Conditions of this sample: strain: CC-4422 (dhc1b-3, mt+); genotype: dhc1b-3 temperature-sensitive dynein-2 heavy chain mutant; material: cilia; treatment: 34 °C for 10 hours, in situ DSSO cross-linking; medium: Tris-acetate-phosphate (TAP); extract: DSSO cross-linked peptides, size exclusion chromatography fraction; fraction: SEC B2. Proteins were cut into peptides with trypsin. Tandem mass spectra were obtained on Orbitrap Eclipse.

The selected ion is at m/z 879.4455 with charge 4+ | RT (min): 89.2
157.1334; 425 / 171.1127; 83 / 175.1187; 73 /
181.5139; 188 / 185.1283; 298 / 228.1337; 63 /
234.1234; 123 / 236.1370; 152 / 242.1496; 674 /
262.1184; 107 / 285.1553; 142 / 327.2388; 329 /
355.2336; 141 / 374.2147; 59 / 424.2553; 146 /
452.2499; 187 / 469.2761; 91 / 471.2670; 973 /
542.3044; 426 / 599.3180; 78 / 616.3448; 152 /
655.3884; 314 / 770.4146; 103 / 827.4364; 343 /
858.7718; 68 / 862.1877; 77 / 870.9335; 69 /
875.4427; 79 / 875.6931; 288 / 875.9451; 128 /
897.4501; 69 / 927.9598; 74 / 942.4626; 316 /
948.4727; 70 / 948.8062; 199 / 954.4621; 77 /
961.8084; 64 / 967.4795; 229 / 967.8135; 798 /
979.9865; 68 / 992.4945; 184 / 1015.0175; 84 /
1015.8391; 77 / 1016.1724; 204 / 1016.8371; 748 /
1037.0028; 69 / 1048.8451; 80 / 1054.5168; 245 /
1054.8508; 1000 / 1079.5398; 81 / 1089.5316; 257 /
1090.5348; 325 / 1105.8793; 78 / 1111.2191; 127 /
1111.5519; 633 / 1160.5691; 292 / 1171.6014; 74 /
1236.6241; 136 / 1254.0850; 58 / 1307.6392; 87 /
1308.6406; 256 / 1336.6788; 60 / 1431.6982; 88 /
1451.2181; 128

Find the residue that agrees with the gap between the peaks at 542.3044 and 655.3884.
The gap comes to 113.0840. The residue that fits is leucine or isoleucine (L/I), residue mass 113.0841.

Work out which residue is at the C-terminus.
Arginine, symbol R.

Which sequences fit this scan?
1. ALGLNFGGDSLEAIEHDLKNLFAFDGDLAPGAAR	near certain, 99%

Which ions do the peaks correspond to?
a2 157.1334
int(LG) 171.1127
y1 175.1187
b2 185.1283
int(LN) 228.1337
int(NF-CO) 234.1234
y5++ 236.1370
b3 242.1496
int(NF) 262.1184
int(GLN) 285.1553
a4 327.2388
b4 355.2336
y4 374.2147
b5-NH3 452.2499
b5 469.2761
y5 471.2670
y6 542.3044
b6-NH3 599.3180
b6 616.3448
y7 655.3884
y8 770.4146
y9 827.4364
y10 942.4626
y29+++ 1016.1724
y11 1089.5316
b32+++ 1090.5348
y12 1160.5691
y13 1307.6392

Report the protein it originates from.
Flagellar radial spoke protein 1 (RSP1, Q27YU0), residues 529 to 562.

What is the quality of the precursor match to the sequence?
From the calculated m/z, 879.4455, an error of 0.0 ppm follows.

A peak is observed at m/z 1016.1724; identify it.
The signal at m/z 1016.1724 corresponds to y29+++, namely the last 29 residues (FGGDSLEAIEHDLKNLFAFDGDLAPGAAR), charge 3+.